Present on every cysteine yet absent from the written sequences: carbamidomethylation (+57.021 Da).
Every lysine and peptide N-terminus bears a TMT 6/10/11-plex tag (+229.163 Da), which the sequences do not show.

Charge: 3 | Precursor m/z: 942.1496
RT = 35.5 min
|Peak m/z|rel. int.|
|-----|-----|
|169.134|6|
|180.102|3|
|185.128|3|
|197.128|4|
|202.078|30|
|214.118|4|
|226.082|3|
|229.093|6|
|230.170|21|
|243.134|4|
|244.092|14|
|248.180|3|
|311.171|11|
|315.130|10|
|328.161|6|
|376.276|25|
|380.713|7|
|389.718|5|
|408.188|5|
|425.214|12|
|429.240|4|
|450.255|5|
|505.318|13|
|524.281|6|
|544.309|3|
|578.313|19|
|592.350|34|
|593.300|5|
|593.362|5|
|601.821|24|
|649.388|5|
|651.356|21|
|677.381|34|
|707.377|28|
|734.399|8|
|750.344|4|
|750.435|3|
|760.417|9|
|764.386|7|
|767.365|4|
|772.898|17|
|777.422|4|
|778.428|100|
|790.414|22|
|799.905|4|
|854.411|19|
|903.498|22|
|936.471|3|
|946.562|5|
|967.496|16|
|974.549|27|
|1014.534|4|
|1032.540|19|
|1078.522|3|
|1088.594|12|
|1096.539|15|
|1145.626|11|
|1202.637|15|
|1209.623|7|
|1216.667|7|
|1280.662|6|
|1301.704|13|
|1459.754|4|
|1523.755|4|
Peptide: GYQVTPVNNVNEALELM(ox)DSEK [very strong]
Modifications: oxidation on M17
Formula: C116[13C]8H200N28[15N]2O42S
Calculated monoisotopic mass: 2823.4366 Da
Share of listed intensity explained: 79%
Measured neutral mass: 2823.427 Da
Residues the ladder does not order: G1-Y2, P6-V7, N11-E12
Ion assignments:
778.428  b5
677.381  b4
592.350  y3
707.377  y4
974.549  b7
376.276  y1
790.414  y5-64
903.498  y6-64
230.170  intact tag
578.313  b3
1032.540  y7-64
854.411  y5
967.496  y6
1202.637  b9
1096.539  y7
244.092  int. NE
1301.704  b10
505.318  y2
425.214  int. PVNN
1088.594  b8
311.171  int. PVN
1145.626  y8-64
315.130  int. NEA
760.417  b5-18
1209.623  y8
1216.667  y9-64
229.093  int. NN
328.161  int. VNN
1280.662  y9
169.134  int. PV-28
524.281  int. PVNNV
649.388  a4
946.562  a7
450.255  b2
197.128  int. PV
1523.755  y11
214.118  int. VN
243.134  int. LE
1459.754  y11-64
226.082  int. NE-18
1078.522  y7-18
936.471  parent-17^3
750.435  a5
185.128  int. AL

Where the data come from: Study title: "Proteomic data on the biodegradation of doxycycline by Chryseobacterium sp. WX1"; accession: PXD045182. Origin (species): Chryseobacterium sp. P567. The sample: strain: WX1; material: cells; time: 24 h; medium: doxycycline degradation medium. Digestion enzyme: trypsin. Setup: Orbitrap Exploris 480, HCD.